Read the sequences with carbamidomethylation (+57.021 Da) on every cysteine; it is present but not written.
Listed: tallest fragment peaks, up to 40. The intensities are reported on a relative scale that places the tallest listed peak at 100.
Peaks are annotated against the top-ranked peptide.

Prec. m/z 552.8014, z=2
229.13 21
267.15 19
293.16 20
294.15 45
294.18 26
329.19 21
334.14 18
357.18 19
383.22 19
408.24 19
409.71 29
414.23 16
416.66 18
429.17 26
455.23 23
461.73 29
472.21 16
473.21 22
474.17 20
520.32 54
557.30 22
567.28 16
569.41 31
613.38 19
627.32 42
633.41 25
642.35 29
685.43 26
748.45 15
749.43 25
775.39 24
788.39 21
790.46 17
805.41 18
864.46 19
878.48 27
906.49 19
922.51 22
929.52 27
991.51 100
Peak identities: y2 294.15 | b4 357.18 | b5 472.21 | y4 520.32 | b6-H2O 567.28 | y5 633.41 | y9 991.51
Peptide matches:
1. IGGEDLLIM(+15.99)K [0.99]
Chemical formula: C48H85N11O16S
Precursor error: -1.3 ppm
Matched intensity: 27%
Bond coverage: 5 of 9
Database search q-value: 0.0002
From protein: Co-chaperonin GroES (groES, P0CB34)
Position in protein: 80-89
Precursor neutral mass: 1103.588 Da
Residues whose order the peaks leave open: G2-E4, M9-K10

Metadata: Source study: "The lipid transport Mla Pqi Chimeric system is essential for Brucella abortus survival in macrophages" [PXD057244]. Species of origin: Brucella abortus. Recorded for this sample: material: cell lysate; extract: Strep-tag affinity pull-down of MpcA (MagStrep XT beads). Enzyme used for proteolysis: trypsin. Acquisition was done on timsTOF Pro.